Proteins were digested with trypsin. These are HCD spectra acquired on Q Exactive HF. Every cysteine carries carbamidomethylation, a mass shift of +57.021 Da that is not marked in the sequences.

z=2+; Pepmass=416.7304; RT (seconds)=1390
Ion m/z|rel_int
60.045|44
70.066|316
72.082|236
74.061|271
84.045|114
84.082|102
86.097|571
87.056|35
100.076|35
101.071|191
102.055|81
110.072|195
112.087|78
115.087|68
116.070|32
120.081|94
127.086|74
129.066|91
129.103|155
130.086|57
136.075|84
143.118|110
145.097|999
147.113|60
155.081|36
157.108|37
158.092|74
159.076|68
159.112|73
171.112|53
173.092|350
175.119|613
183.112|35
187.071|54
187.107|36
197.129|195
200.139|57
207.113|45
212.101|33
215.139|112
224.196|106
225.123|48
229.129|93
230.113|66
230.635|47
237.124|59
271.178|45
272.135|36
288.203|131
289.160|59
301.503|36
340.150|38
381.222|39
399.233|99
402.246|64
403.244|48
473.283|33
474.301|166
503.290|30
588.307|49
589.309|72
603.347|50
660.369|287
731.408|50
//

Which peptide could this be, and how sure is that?
1) TAGESVLR (very strong)

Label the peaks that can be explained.
a2 145.097 | y1 175.119 | imm. L/I 86.097 | b2 173.092 | y6 660.369 | a1 74.061 | imm. V 72.082 | internal AG-CO 101.071 | y4 474.301 | y2 288.203 | imm. E-H2O 84.045 | internal AG 129.066 | imm. E 102.055 | imm. R-NH3 112.087 | y1-NH3 158.092 | internal SV-CO 159.112 | internal GE-CO 159.076 | b3 230.113 | internal GE 187.071 | y5 603.347 | y7 731.408 | y2-NH3 271.178 | imm. S 60.045 | y1-H2O 157.108 | internal SV 187.107 | b2-H2O 155.081 | b3-H2O 212.101